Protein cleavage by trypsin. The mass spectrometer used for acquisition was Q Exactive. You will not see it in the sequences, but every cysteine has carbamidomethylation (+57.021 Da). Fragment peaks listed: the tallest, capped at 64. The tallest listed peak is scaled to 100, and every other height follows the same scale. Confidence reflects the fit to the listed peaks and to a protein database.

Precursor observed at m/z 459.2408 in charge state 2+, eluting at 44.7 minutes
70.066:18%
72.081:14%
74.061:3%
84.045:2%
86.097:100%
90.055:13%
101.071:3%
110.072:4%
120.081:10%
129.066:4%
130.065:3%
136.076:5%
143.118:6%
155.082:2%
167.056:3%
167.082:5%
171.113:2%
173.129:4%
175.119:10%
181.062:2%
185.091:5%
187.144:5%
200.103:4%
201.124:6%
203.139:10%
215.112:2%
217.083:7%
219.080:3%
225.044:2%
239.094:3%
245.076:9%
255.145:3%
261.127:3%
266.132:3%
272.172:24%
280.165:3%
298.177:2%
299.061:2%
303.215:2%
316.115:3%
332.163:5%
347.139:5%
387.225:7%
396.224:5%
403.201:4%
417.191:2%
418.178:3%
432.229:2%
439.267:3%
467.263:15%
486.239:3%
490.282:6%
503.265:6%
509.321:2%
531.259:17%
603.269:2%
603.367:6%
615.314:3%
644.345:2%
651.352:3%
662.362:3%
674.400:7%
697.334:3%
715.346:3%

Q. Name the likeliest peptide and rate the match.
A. GAAM[Oxidation]LAPSLA (99%)

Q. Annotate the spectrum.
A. 70.066 is imm. P; 86.097 is imm. L/I; 90.055 is y1; 101.071 is a2; 129.066 is b2; 167.082 is internal PS-H2O; 173.129 is internal SL-CO; 185.091 is internal PS; 200.103 is b3; 201.124 is internal SL; 203.139 is y2; 219.080 is internal AM[Oxidation]; 261.127 is internal M[Oxidation]L; 280.165 is internal PSL-H2O; 298.177 is internal PSL; 332.163 is internal AM[Oxidation]L; 347.139 is b4; 387.225 is y4; 396.224 is b5-CH4SO; 403.201 is internal AAM[Oxidation]L; 467.263 is b6-CH4SO; 503.265 is a6; 531.259 is b6; 651.352 is b8-CH4SO; 697.334 is b8-H2O; 715.346 is b8